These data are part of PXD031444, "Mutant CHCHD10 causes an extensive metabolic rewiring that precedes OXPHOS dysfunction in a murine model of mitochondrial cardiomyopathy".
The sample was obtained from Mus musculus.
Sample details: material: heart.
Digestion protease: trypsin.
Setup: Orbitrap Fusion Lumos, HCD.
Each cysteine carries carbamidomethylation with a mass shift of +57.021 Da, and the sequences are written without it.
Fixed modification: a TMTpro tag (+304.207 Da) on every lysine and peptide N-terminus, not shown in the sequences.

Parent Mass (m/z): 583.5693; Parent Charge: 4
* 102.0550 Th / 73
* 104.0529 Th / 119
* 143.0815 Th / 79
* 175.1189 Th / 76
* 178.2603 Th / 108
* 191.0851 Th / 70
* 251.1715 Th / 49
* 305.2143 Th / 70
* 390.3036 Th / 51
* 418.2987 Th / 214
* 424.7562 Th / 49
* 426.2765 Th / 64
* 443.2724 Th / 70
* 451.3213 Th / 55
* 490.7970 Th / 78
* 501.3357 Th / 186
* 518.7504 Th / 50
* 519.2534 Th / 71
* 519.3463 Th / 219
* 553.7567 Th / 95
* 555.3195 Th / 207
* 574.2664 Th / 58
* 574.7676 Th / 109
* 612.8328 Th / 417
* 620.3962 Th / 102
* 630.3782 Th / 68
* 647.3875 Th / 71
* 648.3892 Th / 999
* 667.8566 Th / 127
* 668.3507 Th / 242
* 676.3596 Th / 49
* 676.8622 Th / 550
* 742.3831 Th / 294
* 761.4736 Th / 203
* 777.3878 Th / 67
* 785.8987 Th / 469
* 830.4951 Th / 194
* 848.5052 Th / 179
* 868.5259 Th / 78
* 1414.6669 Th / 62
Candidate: LTELSMQDEELMKR [99%]
Molecular formula: C87[13C]14H173N21[15N]4O32S2; Monoisotopic mass: 2330.2471 Da; Explained intensity: 82%; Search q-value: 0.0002; Protein match: Mitochondrial import inner membrane translocase subunit Tim10 (Timm10, P62073); Protein positions: 69-82; Species: Mus musculus; Observed mass: 2330.248 Da; Residues whose order the peaks leave open: L11-K13
Assigned peaks: b_3 at 648.3892 | y_8(2+) at 676.8622 | y_10(2+) at 785.8987 | y_7(2+) at 612.8328 | y_9(2+) at 742.3831 | y_8-NH3(2+) at 668.3507 | b_2 at 519.3463 | b_1 at 418.2987 | y_6(2+) at 555.3195 | b_4 at 761.4736 | b_5-H2O at 830.4951 | b_2-H2O at 501.3357 | b_5 at 848.5052 | y_8-H2O(2+) at 667.8566 | immonium M at 104.0529 | a_3 at 620.3962 | y_5(2+) at 490.7970 | y_1 at 175.1189 | immonium E at 102.0550 | cleaved tag at 305.2143 | b_3-H2O at 630.3782 | y_10-NH3(2+) at 777.3878 | y_4(2+) at 426.2765 | a_1 at 390.3036